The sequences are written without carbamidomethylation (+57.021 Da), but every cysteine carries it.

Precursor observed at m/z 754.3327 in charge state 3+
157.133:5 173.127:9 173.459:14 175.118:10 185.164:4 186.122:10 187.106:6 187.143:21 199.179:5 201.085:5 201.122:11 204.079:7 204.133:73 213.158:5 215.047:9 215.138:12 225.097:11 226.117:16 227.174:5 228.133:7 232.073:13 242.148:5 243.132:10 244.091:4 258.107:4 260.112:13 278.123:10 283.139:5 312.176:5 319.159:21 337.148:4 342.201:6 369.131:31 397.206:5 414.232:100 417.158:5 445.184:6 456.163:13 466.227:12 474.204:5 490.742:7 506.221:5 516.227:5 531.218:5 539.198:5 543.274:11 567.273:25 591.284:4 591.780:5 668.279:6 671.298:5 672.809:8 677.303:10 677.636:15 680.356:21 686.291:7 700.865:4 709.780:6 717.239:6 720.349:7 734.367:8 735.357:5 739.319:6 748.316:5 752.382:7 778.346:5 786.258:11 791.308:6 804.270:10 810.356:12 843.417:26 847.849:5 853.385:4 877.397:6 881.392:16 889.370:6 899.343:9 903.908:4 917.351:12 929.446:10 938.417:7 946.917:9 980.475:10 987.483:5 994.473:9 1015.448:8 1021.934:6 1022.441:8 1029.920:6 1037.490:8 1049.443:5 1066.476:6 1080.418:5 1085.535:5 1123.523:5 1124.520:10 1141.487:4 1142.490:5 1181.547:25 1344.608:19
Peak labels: int SI-28 at 173.13 | y2-18 at 186.12 | y2-17 at 187.11 | int IT-28 at 187.14 | int SI at 201.12 | a2 at 204.08 | y2 at 204.13 | int IT at 215.14 | int HS at 225.10 | b2 at 232.07 | y3 at 319.16 | b3 at 369.13 | b4 at 456.16 | y4 at 466.23 | y8^2 at 490.74 | b5-18 at 539.20 | y5 at 567.27 | y11^2 at 591.28 | y11^2 isotope at 591.78 | y12^2 at 672.81 | y18^3 at 677.30 | y18^3 isotope at 677.64 | y6 at 680.36 | b13^2 at 709.78 | b6 at 717.24 | y13-18^2 at 720.35 | p-18^3 at 748.32 | b7-18 at 786.26 | b14^2 at 791.31 | b7 at 804.27 | y7 at 843.42 | b15^2 at 847.85 | b16-18^2 at 889.37 | b8-18 at 899.34 | b8 at 917.35 | y17^2 at 946.92 | y8 at 980.48 | y18^2 at 1015.45 | y9 at 1037.49 | b9 at 1080.42 | y10 at 1124.52 | y11 at 1181.55 | y12 at 1344.61
Interpretation: ACHSTCSIYGSGHYITFDGK (near certain, 99%)
Mods: only the fixed ones
Elemental formula: C97H141N27O32S2
Monoisotopic mass: 2259.9677 Da
Matched intensity: 54%

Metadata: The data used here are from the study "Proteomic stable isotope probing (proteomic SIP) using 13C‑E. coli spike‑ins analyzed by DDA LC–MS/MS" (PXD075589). The sample: organism: mouse gut microbiome with Escherichia coli spike-in; material: feces peptides spiked with E. coli peptides; treatment: 13C-labeled E. coli peptide spike-in; dose: 50 atom% 13C. Proteolytic enzyme: trypsin. Measured on Orbitrap Fusion (HCD).